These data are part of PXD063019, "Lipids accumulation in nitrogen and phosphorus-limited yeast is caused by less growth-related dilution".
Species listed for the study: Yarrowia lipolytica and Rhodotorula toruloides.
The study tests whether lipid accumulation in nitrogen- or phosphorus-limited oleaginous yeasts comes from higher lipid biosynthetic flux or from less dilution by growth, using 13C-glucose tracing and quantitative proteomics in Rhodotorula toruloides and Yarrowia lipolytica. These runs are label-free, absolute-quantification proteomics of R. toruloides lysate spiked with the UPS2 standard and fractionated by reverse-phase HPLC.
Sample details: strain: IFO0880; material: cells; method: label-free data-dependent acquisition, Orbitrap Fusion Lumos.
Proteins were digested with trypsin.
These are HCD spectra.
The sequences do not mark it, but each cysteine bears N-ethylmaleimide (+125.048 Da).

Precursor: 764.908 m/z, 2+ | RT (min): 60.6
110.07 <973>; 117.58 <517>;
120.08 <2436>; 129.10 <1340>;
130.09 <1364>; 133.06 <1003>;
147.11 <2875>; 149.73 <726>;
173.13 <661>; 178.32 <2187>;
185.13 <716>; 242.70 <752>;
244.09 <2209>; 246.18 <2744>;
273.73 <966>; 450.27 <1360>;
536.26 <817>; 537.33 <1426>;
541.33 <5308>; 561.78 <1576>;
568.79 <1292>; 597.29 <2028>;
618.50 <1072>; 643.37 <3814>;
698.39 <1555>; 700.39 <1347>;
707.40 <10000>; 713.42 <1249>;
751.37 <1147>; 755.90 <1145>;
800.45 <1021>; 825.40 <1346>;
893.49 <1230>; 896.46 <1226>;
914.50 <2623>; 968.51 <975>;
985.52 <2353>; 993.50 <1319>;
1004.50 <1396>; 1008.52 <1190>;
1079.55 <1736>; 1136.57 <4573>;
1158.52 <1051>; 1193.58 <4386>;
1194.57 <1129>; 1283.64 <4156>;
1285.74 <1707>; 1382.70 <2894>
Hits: {"DQPDRLPSVAGFVK": 0.99}
Modified residues: none
Molecular formula: C68H109N19O21
Theoretical neutral mass: 1527.8045 Da
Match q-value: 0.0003
Observed mass: 1527.801 Da
Peak identities:
110.07 <973> unknown; 117.58 <517> unknown;
120.08 <2436> F immonium; 129.10 <1340> y1-H2O;
130.09 <1364> y1-NH3; 133.06 <1003> unknown;
147.11 <2875> y1; 149.73 <726> unknown;
173.13 <661> unknown; 178.32 <2187> unknown;
185.13 <716> unknown; 242.70 <752> unknown;
244.09 <2209> b2; 246.18 <2744> y2;
273.73 <966> unknown; 450.27 <1360> y4;
536.26 <817> unknown; 537.33 <1426> y10^2;
541.33 <5308> unknown; 561.78 <1576> unknown;
568.79 <1292> b11^2; 597.29 <2028> unknown;
618.50 <1072> unknown; 643.37 <3814> y12^2;
698.39 <1555> y13-H2O^2; 700.39 <1347> unknown;
707.40 <10000> y7; 713.42 <1249> unknown;
751.37 <1147> unknown; 755.90 <1145> prec-H2O^2;
800.45 <1021> unknown; 825.40 <1346> unknown;
893.49 <1230> unknown; 896.46 <1226> unknown;
914.50 <2623> unknown; 968.51 <975> unknown;
985.52 <2353> unknown; 993.50 <1319> unknown;
1004.50 <1396> unknown; 1008.52 <1190> b9;
1079.55 <1736> b10; 1136.57 <4573> b11;
1158.52 <1051> unknown; 1193.58 <4386> unknown;
1194.57 <1129> unknown; 1283.64 <4156> b12;
1285.74 <1707> y12; 1382.70 <2894> b13